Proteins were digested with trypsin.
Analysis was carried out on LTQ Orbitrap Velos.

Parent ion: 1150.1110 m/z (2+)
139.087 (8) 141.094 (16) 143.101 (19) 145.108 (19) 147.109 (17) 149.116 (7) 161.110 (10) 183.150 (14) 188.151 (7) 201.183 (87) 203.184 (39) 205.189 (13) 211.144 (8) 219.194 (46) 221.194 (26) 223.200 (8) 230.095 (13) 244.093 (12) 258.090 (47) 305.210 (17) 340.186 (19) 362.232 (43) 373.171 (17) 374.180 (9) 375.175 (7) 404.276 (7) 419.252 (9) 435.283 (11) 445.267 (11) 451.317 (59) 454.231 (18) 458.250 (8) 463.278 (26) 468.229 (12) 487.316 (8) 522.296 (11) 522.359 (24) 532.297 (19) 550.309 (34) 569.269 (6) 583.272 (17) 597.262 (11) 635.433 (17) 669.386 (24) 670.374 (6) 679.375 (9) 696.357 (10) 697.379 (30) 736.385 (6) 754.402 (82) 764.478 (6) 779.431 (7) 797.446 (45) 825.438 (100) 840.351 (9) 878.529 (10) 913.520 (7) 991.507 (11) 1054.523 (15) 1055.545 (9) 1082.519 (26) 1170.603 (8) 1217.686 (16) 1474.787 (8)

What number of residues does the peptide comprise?
Number of residues: 16.

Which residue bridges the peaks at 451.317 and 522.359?
The gap equals 71.042 and corresponds to alanine (A), which has a residue mass of 71.037.

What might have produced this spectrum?
(itraq8)-GTSFGAPC(cam)PLENELAK(itraq8) [99%]

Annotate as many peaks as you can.
451.317 y1 | 522.359 y2 | 635.433 y3 | 764.478 y4 | 878.529 y5 | 1217.686 y8 | 1474.787 y10 | 362.232 b1 | 463.278 b2 | 550.309 b3 | 697.379 b4 | 754.402 b5 | 825.438 b6 | 1082.519 b8 | 445.267 b2-H2O | 532.297 b3-H2O | 679.375 b4-H2O | 736.385 b5-H2O | 435.283 a2 | 669.386 a4 | 797.446 a6 | 1054.523 a8 | 183.150 int PL-CO | 211.144 int PL | 230.095 int PC(cam)-CO | 244.093 int EN | 258.090 int PC(cam) | 340.186 int PLE | 454.231 int PLEN | 468.229 int PC(cam)PL | 583.272 int PLENE | 696.357 int PLENEL | 305.210 intact tag

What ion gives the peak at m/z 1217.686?
The ion at m/z 1217.686 is y8, corresponding to the last 8 residues (PLENELAK), charge 1+.

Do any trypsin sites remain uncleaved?
The peptide contains none.

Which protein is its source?
glutamate-1-semialdehyde 2,1-aminomutase (PTTT1_LOCUS9835, A0A8J9S1V9), residues 69 to 84.